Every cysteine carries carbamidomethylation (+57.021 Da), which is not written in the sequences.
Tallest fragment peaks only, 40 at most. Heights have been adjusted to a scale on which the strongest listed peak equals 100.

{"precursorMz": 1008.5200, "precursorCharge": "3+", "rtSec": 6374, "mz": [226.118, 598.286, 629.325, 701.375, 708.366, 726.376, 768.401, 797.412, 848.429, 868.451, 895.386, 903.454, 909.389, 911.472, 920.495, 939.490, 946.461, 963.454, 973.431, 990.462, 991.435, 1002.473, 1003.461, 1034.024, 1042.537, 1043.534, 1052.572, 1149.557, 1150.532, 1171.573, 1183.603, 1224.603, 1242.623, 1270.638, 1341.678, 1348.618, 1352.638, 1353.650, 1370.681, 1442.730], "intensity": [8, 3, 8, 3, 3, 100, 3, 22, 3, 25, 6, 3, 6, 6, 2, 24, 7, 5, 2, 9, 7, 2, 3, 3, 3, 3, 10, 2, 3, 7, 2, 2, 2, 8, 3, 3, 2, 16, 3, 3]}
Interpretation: QAPQPAVHVQGQEPLTASMLAAAPPQEQK selected as M+1 (confidence 0.90)
Calculated mass: 3021.5342 Da
Matched intensity: 75%
Backbone bonds with an ion: 11 of 28
Species: Homo sapiens
Observed mass: 3022.538 Da (M+1 peak)
Order taken from the database: Q1-E13, P14-L15, P25-K29
Annotated peaks: [(226.118, "int. PQ"), (629.325, "y5"), (708.366, "y6-H2O"), (726.376, "y6"), (797.412, "y7"), (868.451, "y8"), (911.472, "b9-NH3"), (939.490, "y9"), (1034.024, "b20-NH3^2+"), (1042.537, "b20^2+"), (1052.572, "y10"), (1183.603, "y11"), (1224.603, "b12-NH3"), (1242.623, "y24-NH3^2+"), (1270.638, "y12"), (1341.678, "y13"), (1353.650, "b13-NH3"), (1370.681, "b13"), (1442.730, "y14")]

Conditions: Species sampled: Homo sapiens. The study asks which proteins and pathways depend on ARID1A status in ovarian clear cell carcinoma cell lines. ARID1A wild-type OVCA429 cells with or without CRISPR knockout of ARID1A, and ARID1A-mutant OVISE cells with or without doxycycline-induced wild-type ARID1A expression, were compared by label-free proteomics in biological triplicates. The sample: material: cultured cells; medium: RPMI 1640 with 10% fetal calf serum. Which fragmentation method? HCD.